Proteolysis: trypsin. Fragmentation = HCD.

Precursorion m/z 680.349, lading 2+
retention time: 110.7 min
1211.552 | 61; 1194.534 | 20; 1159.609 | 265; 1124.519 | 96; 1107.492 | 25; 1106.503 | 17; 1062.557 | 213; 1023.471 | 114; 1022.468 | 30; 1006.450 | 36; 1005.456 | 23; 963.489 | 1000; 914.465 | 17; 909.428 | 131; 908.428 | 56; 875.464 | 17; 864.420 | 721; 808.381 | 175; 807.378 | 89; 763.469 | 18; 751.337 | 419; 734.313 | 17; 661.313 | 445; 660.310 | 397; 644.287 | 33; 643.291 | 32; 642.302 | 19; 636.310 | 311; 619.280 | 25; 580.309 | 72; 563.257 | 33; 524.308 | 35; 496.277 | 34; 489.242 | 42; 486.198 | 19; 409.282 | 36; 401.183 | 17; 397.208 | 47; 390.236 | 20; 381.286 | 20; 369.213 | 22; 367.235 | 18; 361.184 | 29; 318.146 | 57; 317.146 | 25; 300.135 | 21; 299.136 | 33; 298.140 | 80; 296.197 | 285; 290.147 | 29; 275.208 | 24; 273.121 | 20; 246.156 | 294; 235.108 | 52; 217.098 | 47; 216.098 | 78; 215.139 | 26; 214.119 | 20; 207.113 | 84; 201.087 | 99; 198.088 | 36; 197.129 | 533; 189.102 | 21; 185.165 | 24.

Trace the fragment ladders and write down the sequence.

Precursor: m/z 680.349; charge: 2+; neutral mass: 1358.683 Da.

y ions read from the C-terminal end; the starting point is water plus a proton (19.018):
y2 246.156: +227.138 = a gap that could be A + R, or L/I + N, or Q + V
y3 361.184: +115.028 = D
y4 489.242: +128.058 = Q
y5 636.310: +147.068 = F
y6 751.337: +115.027 = D
y7 864.420: +113.083 = L/I
y8 963.489: +99.069 = V
y9 1062.557: +99.068 = V
y10 1159.609: +97.052 = P
From the last y ion to the intact peptide (MH+): 200.08 = a gap that could be A + E, or C + P

The b ladder begins at 1.007 (a proton) and is read from the N-terminus:
b2 201.087: +200.080 = a gap that could be A + E, or C + P
b3 298.140: +97.053 = P
b4 397.208: +99.068 = V
b5 496.277: +99.069 = V

Reading, N- to C-terminus: [200.080]PVVLDFQD[227.138] (unresolved stretches are given as masses). Mass does not tell L from I, so L stands for either.

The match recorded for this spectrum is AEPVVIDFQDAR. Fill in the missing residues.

200.080: AE, 200.080 by calculation
227.138: AR, 227.138 by calculation
The whole peptide comes to 1358.683 Da, against 1358.683 measured.

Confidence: confident, 99%
Peak assignments: internal PV 197.129; b2 201.087; y2 246.156; internal PVV 296.197; b3 298.140; y3 361.184; a4 369.213; b4 397.208; internal PVVI 409.282; y4 489.242; b5 496.277; internal PVVID 524.308; y10^2+ 580.309; y5-NH3 619.280; y5 636.310; y6-NH3 734.313; y6 751.337; y7 864.420; y8 963.489; y9 1062.557; y10 1159.609
Looks chimeric with: FSTNTFPSWDR, 2+, precursor 679.31. Ions: b2 235.108; y2 290.147; y4 563.257; y5 660.310; y6 807.378; y7 908.428; y8 1022.468